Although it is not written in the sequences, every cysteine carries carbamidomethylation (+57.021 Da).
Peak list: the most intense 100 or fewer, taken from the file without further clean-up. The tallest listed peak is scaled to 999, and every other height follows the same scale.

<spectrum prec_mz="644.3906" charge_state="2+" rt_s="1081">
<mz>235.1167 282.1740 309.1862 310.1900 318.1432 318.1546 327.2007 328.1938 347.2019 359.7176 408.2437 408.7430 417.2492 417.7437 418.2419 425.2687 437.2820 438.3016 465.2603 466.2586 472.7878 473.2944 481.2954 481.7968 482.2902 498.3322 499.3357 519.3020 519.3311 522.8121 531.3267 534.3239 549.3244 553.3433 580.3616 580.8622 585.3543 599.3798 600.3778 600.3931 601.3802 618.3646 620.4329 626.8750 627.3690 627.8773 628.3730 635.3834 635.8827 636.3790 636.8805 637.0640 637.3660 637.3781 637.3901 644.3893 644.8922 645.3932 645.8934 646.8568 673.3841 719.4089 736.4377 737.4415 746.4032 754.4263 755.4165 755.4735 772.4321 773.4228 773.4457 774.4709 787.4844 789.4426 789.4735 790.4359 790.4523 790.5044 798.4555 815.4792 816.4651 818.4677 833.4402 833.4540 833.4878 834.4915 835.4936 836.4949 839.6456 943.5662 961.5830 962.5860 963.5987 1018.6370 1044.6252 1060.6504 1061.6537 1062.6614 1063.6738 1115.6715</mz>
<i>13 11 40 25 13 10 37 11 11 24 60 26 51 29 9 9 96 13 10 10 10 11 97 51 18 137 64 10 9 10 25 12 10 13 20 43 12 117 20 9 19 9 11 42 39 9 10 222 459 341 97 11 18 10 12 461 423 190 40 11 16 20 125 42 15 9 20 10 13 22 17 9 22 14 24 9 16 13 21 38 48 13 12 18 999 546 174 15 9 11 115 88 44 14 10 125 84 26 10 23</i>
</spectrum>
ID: QVVKPHTPLIR (very strong, 99%)
Elemental formula: C59H102N18O14
Calculated mass: 1286.7823 Da
Precursor mass error: -12.1 ppm
Explained intensity: 86%
Measured neutral mass: 1286.767 Da
Termini: one end was not made by the enzyme
Fragment ions: 498.33 (y4), 599.38 (y5), 736.44 (y6), 833.49 (y7), 417.25 (y7++), 961.58 (y8), 481.30 (y8++), 1060.65 (y9), 580.36 (y10++), 327.20 (b3), 790.45 (b7), 719.41 (y6-NH3), 359.72 (y6-H2O++), 815.48 (y7-H2O), 816.47 (y7-NH3), 408.24 (y7-H2O++), 943.57 (y8-H2O), 309.19 (b3-H2O), 437.28 (b4-H2O), 772.43 (b7-H2O), 773.42 (b7-NH3), 635.38 (precursor-H2O++), 635.88 (precursor-NH3++), 644.39 (precursor++), 235.12 (int(PH)), 425.27 (int(TPLI)), 408.74 (y7-H2O++ 13C), 481.80 (y8++ 13C), 499.34 (y4 13C), 600.38 (y5 13C), 636.38 (precursor-NH3++ 13C), 636.88 (precursor-NH3++ 13C2), 637.38 (precursor-NH3++ 13C3), 644.89 (precursor++ 13C), 645.39 (precursor++ 13C2), 645.89 (precursor++ 13C3), 737.44 (y6 13C), 834.49 (y7 13C), 835.49 (y7 13C2), 836.49 (y7 13C3), 962.59 (y8 13C), 1061.65 (y9 13C), 1062.66 (y9 13C2), 1063.67 (y9 13C3)

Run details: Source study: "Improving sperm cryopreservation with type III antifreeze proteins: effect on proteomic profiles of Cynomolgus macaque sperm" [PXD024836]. Recorded for this sample: organism: Macaca fascicularis; material: sperm. Cleavage enzyme: trypsin. Instrument = timsTOF Pro.